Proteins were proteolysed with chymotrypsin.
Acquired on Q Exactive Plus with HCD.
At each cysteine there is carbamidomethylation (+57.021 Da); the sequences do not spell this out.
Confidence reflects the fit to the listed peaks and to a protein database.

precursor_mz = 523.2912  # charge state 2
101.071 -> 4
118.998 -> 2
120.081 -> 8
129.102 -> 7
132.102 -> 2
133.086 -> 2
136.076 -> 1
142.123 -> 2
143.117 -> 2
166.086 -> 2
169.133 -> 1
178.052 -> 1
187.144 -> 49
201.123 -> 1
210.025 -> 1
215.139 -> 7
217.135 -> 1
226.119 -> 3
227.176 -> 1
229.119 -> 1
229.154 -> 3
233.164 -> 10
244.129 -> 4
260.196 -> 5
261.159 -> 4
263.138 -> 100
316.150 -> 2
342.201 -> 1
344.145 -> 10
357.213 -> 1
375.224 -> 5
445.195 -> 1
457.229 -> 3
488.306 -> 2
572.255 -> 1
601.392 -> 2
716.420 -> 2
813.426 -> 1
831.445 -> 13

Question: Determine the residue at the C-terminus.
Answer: L/I = leucine or isoleucine.

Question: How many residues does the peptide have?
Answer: Residue count: 9.

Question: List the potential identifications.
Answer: TIDDLIDKL
Reliability: high
Also possible: n/a

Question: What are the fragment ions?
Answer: 132.102 (y1), 187.144 (a2), 215.139 (b2), 260.196 (y2), 342.201 (int(DLI)), 344.145 (int(IDD)), 357.213 (y3-H2O), 375.224 (y3), 445.195 (b4), 457.229 (int(IDDL)), 488.306 (y4), 601.392 (y5), 716.420 (y6), 831.445 (y7)

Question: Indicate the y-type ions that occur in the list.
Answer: y1, y2, y3, y4, y5, y6 and y7.

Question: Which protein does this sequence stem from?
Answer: Palmitoyl-protein thioesterase ABHD10, mitochondrial (ABHD10, Q9NUJ1), residues 293 to 301.

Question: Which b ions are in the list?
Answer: b2 and b4.